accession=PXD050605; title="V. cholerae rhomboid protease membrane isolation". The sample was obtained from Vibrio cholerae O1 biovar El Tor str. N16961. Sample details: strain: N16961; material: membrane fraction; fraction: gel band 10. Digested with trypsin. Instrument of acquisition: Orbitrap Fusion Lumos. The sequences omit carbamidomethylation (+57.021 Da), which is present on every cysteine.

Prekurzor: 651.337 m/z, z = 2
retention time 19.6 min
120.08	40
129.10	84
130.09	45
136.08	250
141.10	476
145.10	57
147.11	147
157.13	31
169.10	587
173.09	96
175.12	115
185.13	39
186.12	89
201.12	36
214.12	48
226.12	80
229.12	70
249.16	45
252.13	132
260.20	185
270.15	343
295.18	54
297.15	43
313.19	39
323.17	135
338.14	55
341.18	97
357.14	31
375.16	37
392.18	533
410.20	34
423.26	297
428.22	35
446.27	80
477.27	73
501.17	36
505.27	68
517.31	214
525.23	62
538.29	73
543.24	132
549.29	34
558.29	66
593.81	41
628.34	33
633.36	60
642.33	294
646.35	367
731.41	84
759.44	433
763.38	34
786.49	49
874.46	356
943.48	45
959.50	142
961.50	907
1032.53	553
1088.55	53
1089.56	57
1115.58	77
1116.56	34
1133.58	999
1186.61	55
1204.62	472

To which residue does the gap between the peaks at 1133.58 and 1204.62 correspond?
The residue mass of alanine (A) is 71.04, which matches the gap of 71.04.

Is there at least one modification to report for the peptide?
Modifications to report: none.

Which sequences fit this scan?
{"PATASDIEASLAR": "99%"}

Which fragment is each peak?
175.12 → y1
446.27 → y4
517.31 → y5
646.35 → y6
759.44 → y7
874.46 → y8
961.50 → y9
1032.53 → y10
1133.58 → y11
1204.62 → y12
169.10 → b2
270.15 → b3
341.18 → b4
543.24 → b6
628.34 → y6-H2O
943.48 → y9-H2O
1115.58 → y11-H2O
1116.56 → y11-NH3
558.29 → y11-H2O++
1186.61 → y12-H2O
593.81 → y12-H2O++
252.13 → b3-H2O
323.17 → b4-H2O
410.20 → b5-H2O
525.23 → b6-H2O
141.10 → a2
313.19 → a4
642.33 → precursor-H2O++
145.10 → int. AT-CO
157.13 → int. LA-CO
173.09 → int. AT
185.13 → int. LA
201.12 → int. SL
229.12 → int. DI

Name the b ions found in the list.
b2, b3, b4 and b6.

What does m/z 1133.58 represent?
The signal at m/z 1133.58 corresponds to y11, namely the last 11 residues (TASDIEASLAR), charge 1+.